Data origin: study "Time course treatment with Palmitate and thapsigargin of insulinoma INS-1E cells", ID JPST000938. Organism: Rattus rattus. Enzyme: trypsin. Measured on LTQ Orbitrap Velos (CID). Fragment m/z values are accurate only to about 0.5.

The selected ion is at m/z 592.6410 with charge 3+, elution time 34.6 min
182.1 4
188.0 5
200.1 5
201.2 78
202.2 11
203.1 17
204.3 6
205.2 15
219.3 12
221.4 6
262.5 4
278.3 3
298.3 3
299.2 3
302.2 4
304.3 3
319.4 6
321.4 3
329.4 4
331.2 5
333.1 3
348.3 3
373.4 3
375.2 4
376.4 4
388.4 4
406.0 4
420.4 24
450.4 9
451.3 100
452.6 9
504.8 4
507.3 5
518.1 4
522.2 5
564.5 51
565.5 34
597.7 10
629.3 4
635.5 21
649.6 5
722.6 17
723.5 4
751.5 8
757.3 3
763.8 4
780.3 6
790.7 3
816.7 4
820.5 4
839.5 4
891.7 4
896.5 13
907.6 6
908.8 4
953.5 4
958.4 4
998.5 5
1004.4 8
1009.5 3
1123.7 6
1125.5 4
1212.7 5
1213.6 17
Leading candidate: [iTRAQ8plex]-DSDESDTSALK[iTRAQ8plex]
Estimated probability: 99%
Alternatives: n/a
PTMs: an iTRAQ 8-plex tag on the N-terminus and an iTRAQ 8-plex tag on K11; Calculated monoisotopic mass: 1774.9046 Da; Bond coverage: 8 of 10; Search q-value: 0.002; Neutral mass: 1774.901 Da; Residues whose order the peaks leave open: D3-E4, S5-D6
Ions assigned:
y1 451.3
y2 564.5
y3 635.5
y4 722.6
b1 420.4
b2 507.3
b4 751.5
b6 953.5
b9 1212.7
b9-H2O++ 597.7
y4 isotope 723.5